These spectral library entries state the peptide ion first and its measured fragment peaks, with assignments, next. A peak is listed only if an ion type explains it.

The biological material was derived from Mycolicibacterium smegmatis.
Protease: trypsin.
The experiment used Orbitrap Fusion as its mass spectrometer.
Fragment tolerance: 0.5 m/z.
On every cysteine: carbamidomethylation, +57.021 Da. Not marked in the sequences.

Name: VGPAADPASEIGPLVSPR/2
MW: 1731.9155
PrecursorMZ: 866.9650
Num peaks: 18
129.1 11 a2
175.2 17 y1
226.1 21 a3
254.2 21 b3
272.1 26 y2
297.2 20 a4
325.1 13 b4
359.2 24 y3
440.3 10 y4-H2O
679.5 11 b8
725.5 27 y7
726.5 14 y7 iso1
1054.7 18 y10
1055.6 13 y10 iso1
1222.8 100 y12
1223.7 78 y12 iso1
1337.7 18 y13
1338.8 16 y13 iso1
How sure: 99%

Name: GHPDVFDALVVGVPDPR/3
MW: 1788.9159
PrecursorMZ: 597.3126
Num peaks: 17
120.2 4 immonium F
158.1 5 y1-NH3
175.1 11 y1
195.1 4 b2
255.1 6 y2-NH3
272.1 100 y2
484.3 7 y4
583.3 7 y5
640.4 22 y6
641.3 7 y6 iso1
739.4 10 y7
768.3 6 b7
839.4 21 b8
840.2 11 b8 iso1
952.4 17 b9
953.3 11 b9 iso1
1051.5 6 b10
How sure: 99%